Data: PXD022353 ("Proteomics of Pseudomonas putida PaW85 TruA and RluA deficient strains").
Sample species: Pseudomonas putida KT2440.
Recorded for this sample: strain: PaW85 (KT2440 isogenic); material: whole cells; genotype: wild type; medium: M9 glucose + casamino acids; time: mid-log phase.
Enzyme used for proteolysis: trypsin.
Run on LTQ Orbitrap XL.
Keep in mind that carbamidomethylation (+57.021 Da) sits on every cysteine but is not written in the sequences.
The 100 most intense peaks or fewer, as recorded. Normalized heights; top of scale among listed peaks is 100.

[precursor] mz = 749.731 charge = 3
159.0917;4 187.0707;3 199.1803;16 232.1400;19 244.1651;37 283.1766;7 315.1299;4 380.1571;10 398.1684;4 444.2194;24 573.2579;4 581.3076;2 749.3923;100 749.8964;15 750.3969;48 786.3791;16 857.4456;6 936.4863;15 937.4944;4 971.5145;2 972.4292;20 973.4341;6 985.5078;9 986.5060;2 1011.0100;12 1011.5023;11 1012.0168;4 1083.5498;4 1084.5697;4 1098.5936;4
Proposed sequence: LLPGKPGALEWLGENVEPN[Deamidated]GR
Estimated confidence: 90%
Chemical formula: C101H159N27O31; Theoretical neutral mass: 2246.1695 Da; Intensity explained: 32%; Bonds covered: 6 of 20; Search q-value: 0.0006; From protein: Metallopeptidase (PP_2238, Q88KQ2); Location: 127-147; Species: Pseudomonas putida; Precursor neutral mass: 2246.171 Da
Peak labels:
232.1400 y2 +GR
444.2194 y4 +PN[Deamidated]
573.2579 y5 +E
786.3791 y7 +NV
972.4292 y9 +GE
1011.0100 y19^2
199.1803 a2
187.0707 internal GE
283.1766 internal PGK
159.0917 immonium W
973.4341 y9 isotope